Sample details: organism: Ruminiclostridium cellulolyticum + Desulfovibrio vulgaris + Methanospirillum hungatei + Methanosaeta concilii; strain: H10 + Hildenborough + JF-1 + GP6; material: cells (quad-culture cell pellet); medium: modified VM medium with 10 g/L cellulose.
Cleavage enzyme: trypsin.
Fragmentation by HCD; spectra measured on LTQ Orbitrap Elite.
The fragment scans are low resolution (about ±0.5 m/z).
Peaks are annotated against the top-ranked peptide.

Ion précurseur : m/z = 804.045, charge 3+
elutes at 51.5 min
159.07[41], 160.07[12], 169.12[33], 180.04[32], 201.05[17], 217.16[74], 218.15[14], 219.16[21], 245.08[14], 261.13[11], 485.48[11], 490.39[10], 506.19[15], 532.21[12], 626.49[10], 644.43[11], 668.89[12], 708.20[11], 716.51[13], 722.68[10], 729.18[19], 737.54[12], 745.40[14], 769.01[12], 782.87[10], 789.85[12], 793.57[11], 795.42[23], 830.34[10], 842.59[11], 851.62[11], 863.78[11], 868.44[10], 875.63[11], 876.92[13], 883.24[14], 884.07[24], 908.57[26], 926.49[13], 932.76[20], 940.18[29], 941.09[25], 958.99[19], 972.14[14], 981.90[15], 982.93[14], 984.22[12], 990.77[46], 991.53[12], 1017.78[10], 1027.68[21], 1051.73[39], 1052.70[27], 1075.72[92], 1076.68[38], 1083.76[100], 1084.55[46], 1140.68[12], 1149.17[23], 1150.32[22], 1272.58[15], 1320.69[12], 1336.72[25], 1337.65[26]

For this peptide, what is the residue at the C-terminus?
Arginine, symbol R.

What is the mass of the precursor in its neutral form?
The m/z less the proton mass (1.00728), all multiplied by 3, is 2409.113 Da.

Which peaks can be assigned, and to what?
506.19: y4
1336.72: y11
668.89: y11++
737.54: y12++
940.18: y15++
990.77: y16++
1083.76: y17++
1149.17: y18++
245.08: b2
532.21: b4
217.16: a2
159.07: immonium W
1337.65: y11 isotope

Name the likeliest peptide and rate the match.
#1 IMWTLYEHPEVDFQDLAM[Oxidation]R (0.90)